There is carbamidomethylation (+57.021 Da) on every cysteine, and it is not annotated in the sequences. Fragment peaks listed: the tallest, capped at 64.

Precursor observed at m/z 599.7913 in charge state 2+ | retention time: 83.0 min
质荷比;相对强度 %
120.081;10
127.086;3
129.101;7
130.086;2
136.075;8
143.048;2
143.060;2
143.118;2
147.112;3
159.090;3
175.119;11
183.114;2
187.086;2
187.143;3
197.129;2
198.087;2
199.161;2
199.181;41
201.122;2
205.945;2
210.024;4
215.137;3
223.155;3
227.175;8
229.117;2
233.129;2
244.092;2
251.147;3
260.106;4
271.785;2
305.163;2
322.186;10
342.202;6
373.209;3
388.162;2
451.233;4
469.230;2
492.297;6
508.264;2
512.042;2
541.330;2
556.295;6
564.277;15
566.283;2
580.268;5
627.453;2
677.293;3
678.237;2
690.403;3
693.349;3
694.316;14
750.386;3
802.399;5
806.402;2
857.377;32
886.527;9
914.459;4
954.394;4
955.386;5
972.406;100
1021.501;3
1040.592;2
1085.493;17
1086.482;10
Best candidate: IIDYNEEFR 0.99
PTMs: none; Chemical formula: C54H79N13O18; Calculated mass: 1197.5666 Da; Precursor mass error: +1.2 ppm; Cleavages seen: 8 of 8; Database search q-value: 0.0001; Source protein: Cytoplasmic dynein 2 heavy chain 1 (DYNC2H1, Q8NCM8); Location: 3359-3367; Protein's organism: Homo sapiens; Observed mass: 1197.568 Da; Stretches of unproven order: none
Annotation:
  972.406 y7+
  199.181 a2+
  857.377 y6+
  1085.493 y8+
  694.316 y5+
  175.119 y1+
  120.081 Imm-F
  322.186 y2+
  227.175 b2+
  136.075 Imm-Y
  342.202 b3+
  955.386 y7-NH3+
  580.268 y4+
  451.233 y3+
  954.394 y7-H2O+
  677.293 y5-NH3+
  201.122 internal ID-CO
  305.163 y2-NH3+
  244.092 internal NE
  229.117 internal ID

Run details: Species: Homo sapiens. The sample: strain: HEK293T; material: cells; genotype: 3x-FLAG empty vector; treatment: anti-FLAG pull-down; extract: anti-FLAG immunoprecipitation. For digestion, trypsin was used. Spectra were acquired by HCD fragmentation; the instrument was Orbitrap Fusion.